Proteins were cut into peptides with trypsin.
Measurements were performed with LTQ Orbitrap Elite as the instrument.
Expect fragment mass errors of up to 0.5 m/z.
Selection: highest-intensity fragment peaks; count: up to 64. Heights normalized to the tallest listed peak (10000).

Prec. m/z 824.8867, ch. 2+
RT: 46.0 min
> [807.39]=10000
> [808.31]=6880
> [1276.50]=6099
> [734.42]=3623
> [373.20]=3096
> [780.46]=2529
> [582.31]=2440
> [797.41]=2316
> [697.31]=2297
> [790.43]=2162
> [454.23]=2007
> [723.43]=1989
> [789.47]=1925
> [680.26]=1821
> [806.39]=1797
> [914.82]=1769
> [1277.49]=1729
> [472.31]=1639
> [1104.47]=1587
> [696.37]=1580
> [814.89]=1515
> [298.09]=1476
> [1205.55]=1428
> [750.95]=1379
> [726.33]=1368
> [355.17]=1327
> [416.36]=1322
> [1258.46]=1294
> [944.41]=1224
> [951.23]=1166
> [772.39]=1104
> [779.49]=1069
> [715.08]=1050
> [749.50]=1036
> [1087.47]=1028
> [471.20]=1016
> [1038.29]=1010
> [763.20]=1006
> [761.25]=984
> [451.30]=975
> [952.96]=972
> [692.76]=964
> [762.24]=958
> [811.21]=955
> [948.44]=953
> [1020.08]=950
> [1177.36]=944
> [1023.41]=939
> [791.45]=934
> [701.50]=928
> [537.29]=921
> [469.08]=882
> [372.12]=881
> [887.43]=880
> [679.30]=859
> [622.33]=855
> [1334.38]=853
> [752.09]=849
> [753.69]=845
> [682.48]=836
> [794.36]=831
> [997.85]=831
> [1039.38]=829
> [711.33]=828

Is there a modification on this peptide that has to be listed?
Yes. On the peptide: carbamidomethylation on C5.

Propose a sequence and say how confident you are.
WQETC[+57.0215]GDATKVPEK - 99%

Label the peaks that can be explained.
| m/z | ion |
|---|---|
| 373.20 | y3 +PEK |
| 472.31 | y4 +V |
| 701.50 | y6 +TK |
| 772.39 | y7 +A |
| 887.43 | y8 +D |
| 944.41 | y9 +G |
| 1104.47 | y10 +C[+57.0215] |
| 1205.55 | y11 +T |
| 762.24 | b6 |
| 948.44 | b8 +DA |
| 1276.50 | b11 +TKV |
| 355.17 | y3-H2O |
| 454.23 | y4-H2O |
| 582.31 | y5-H2O |
| 1087.47 | y10-NH3 |
| 298.09 | b2-NH3 |
| 1258.46 | b11-H2O |
| 1277.49 | b11 iso1 |

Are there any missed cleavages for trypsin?
Missed cleavage count: 1; located after K10.